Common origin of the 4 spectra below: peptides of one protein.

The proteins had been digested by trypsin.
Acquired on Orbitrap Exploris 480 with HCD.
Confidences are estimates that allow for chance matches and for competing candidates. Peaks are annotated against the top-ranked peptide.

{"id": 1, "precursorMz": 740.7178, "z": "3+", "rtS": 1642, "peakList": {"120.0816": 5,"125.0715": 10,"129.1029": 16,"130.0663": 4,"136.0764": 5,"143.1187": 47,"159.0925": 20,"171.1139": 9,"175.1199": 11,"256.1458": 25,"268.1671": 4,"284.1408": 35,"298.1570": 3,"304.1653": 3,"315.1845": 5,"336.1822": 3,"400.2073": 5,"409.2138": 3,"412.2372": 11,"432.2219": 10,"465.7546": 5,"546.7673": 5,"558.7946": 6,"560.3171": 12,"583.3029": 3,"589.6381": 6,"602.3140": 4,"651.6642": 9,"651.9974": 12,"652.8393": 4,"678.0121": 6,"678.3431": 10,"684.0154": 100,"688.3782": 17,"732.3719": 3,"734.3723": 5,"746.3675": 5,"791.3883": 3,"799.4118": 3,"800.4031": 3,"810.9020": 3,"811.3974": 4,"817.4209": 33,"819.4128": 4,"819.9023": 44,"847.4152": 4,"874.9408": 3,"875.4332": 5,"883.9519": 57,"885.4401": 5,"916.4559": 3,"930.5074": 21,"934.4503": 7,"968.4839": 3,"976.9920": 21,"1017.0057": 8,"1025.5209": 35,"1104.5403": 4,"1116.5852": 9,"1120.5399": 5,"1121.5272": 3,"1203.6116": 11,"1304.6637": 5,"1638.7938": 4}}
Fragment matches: 136.0764 Imm-Y; 143.1187 a2; 159.0925 Imm-W; 171.1139 b2; 175.1199 y1; 256.1458 int PW-28; 268.1671 b3; 284.1408 int PW; 304.1653 y2; 315.1845 int WK; 336.1822 y5-17^2; 400.2073 y6-18^2; 409.2138 y6^2; 412.2372 int PWK; 432.2219 y3; 465.7546 y7^2; 558.7946 y8^2; 560.3171 y4; 583.3029 int PWKGN; 602.3140 y9^2; 651.6642 y15^3; 651.9974 y15^3 isotope; 652.8393 y10^2; 684.0154 y16^3; 688.3782 y5; 734.3723 y11^2; 746.3675 int PWKGNY; 791.3883 y12^2; 799.4118 y6-18; 800.4031 y6-17; 810.9020 y13-18^2; 811.3974 y13-17^2; 817.4209 y6; 819.9023 y13^2; 874.9408 y14-18^2; 875.4332 y14-17^2; 883.9519 y14^2; 930.5074 y7; 968.4839 y15-17^2; 976.9920 y15^2; 1017.0057 y16-17^2; 1025.5209 y16^2; 1104.5403 b10; 1116.5852 y8; 1203.6116 y9; 1304.6637 y10; 1638.7938 y13
Candidates: {"GIPWKGNYTSWLEQKQER": 0.99}

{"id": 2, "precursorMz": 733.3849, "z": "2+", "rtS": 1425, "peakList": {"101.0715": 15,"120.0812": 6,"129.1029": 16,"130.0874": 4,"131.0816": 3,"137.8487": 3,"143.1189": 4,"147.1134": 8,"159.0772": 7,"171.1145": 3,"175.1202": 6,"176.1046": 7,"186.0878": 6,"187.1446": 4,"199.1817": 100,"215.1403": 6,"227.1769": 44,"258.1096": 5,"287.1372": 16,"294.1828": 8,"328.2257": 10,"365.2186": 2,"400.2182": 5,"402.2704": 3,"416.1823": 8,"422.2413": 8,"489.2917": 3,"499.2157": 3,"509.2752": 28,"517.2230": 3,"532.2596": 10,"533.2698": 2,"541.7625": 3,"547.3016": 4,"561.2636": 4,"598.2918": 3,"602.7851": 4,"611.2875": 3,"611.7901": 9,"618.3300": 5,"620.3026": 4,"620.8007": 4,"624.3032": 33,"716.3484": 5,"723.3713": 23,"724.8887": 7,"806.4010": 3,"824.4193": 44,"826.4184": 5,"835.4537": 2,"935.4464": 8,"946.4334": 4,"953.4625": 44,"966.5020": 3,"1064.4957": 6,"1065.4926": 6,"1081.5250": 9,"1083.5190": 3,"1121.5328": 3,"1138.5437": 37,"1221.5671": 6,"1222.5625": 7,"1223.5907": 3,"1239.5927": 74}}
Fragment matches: 101.0715 Imm-Q; 120.0812 Imm-F; 129.1029 y1-18; 130.0874 y1-17; 131.0816 int TG-28; 147.1134 y1; 159.0772 int TG; 186.0878 int GQ; 187.1446 int IT-28; 199.1817 a2; 215.1403 int IT; 227.1769 b2; 258.1096 int QE; 287.1372 int TGQ; 294.1828 y2; 328.2257 b3; 365.2186 y3; 400.2182 int ITGQ; 416.1823 int TGQE; 422.2413 y4; 509.2752 y5; 532.2596 y10-18^2; 561.2636 y11-17^2; 611.7901 y12-17^2; 620.3026 y12^2; 620.8007 y12^2 isotope; 624.3032 y6; 723.3713 y7; 806.4010 y8-18; 824.4193 y8; 935.4464 y9-18; 953.4625 y9; 1064.4957 y10-17; 1065.4926 y10-17 isotope; 1081.5250 y10; 1138.5437 y11; 1222.5625 y12-17; 1239.5927 y12
Candidates: {"LITGQETVDSGAFK": 0.99}

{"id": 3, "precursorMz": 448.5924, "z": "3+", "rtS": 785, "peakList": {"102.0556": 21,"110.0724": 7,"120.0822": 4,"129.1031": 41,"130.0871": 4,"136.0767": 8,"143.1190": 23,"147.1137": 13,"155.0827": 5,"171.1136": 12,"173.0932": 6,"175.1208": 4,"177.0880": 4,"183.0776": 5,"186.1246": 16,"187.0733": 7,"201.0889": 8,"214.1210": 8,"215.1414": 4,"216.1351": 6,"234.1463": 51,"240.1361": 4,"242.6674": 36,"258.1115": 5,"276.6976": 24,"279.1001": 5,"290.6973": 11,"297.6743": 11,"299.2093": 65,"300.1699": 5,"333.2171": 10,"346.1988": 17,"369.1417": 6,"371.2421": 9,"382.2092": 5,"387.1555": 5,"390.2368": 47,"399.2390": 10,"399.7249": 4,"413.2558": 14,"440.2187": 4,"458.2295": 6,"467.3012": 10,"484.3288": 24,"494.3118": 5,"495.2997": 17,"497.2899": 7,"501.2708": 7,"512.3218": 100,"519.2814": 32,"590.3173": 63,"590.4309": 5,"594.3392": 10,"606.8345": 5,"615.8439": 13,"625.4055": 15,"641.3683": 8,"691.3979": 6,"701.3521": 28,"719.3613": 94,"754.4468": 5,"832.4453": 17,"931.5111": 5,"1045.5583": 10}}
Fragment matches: 102.0556 Imm-E; 129.1031 y1-18; 130.0871 y1-17; 143.1190 a2; 147.1137 y1; 171.1136 b2; 173.0932 int EA-28; 183.0776 int EA-18; 186.1246 int GK; 187.0733 int EG; 201.0889 int EA; 214.1210 int NV; 216.1351 y2-18; 234.1463 y2; 258.1115 int AEG; 299.2093 b3; 300.1699 int GKN; 333.2171 y3; 387.1555 int EAEG; 390.2368 y4; 399.2390 int GKNV; 413.2558 b4; 484.3288 a5; 494.3118 b5-18; 495.2997 b5-17; 501.2708 y5-18; 512.3218 b5; 519.2814 y5; 590.3173 y6; 606.8345 y12-18^2; 615.8439 y12^2; 625.4055 b6; 701.3521 y7-18; 719.3613 y7; 754.4468 b7; 832.4453 y8; 931.5111 y9; 1045.5583 y10
Candidates: {"LGKNVIEAEGVSK": 0.99}

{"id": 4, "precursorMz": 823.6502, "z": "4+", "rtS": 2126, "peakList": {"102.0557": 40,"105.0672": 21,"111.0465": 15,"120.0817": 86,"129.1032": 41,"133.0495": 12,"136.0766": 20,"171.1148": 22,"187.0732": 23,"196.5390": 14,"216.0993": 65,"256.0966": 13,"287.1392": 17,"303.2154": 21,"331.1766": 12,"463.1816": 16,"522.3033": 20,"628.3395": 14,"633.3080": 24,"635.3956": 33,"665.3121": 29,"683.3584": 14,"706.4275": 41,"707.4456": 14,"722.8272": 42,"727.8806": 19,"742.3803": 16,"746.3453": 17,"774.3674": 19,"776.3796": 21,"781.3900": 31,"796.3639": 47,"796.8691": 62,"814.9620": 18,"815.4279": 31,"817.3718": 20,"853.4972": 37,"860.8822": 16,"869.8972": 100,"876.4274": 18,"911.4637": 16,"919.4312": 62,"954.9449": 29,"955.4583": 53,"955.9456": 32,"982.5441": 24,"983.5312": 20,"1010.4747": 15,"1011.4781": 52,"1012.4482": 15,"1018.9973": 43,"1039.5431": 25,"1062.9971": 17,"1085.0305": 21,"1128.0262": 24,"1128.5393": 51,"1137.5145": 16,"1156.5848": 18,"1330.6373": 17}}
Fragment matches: 102.0557 Imm-E; 120.0817 Imm-F; 129.1032 y1-18; 136.0766 Imm-Y; 171.1148 b2; 187.0732 int EG; 216.0993 int SQ; 287.1392 int SQA; 303.2154 y2; 522.3033 b5; 635.3956 b6; 665.3121 y11^2; 683.3584 b13-18^2; 706.4275 b7; 722.8272 y12^2; 727.8806 b14^2; 781.3900 y6; 796.3639 y13^2; 796.8691 y13^2 isotope; 853.4972 b8; 860.8822 y14-18^2; 869.8972 y14^2; 919.4312 y15^2; 954.9449 y16^2; 982.5441 b9; 1010.4747 y17-17^2; 1011.4781 y8; 1018.9973 y17^2; 1039.5431 b10
Candidates: {"VATHILAFEGESQAVFFDGNFTEYEADRK": 0.99}

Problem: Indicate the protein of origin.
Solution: Energy-dependent translational throttle protein EttA (ettA, A0A4P6I299, Solidesulfovibrio carbinolicus).

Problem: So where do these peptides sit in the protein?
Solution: GIPWKGNYTSWLEQKQER (242-259), LGKNVIEAEGVSK (324-336), LITGQETVDSGAFK (373-386), VATHILAFEGESQAVFFDGNFTEYEADRK (512-540).

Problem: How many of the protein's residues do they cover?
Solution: 13% of the sequence (74 out of 561 residues).